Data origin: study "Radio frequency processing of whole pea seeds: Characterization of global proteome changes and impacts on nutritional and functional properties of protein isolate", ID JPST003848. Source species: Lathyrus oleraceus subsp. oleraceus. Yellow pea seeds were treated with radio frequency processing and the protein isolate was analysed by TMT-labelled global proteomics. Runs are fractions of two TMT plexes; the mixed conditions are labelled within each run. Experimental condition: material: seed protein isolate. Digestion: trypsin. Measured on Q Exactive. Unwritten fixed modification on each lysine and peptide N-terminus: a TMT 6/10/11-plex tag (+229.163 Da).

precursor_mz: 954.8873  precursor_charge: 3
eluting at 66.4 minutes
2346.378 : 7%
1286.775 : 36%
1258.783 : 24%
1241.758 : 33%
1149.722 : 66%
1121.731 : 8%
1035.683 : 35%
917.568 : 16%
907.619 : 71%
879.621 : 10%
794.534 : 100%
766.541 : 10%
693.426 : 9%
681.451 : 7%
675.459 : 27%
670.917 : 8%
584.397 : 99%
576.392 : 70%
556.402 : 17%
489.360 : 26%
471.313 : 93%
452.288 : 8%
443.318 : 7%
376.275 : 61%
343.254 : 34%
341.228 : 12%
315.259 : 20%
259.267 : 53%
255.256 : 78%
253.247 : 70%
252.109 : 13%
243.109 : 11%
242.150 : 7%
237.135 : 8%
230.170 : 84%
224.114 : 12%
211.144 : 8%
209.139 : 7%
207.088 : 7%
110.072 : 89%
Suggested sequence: IQLPLLQNHVTETTQNQVSIK
Probability: 0.99
Mass error: +0.7 ppm
Peak annotations: 110.072 (immonium H); 209.139 (internal-HV-CO); 211.144 (internal-LP); 224.114 (internal-NH-CO); 230.170 (cleaved tag); 237.135 (internal-HV); 242.150 (internal-QL); 243.109 (internal-QN); 252.109 (internal-NH); 315.259 (a1); 343.254 (b1); 376.275 (y1); 443.318 (a2); 452.288 (internal-QLPL); 471.313 (b2); 489.360 (y2); 556.402 (a3); 576.392 (y3); 584.397 (b3); 675.459 (y4); 681.451 (b4); 693.426 (b10++); 766.541 (a5); 794.534 (b5); 879.621 (a6); 907.619 (b6); 917.568 (y6); 1035.683 (b7); 1121.731 (a8); 1149.722 (b8); 1258.783 (a9); 1286.775 (b9)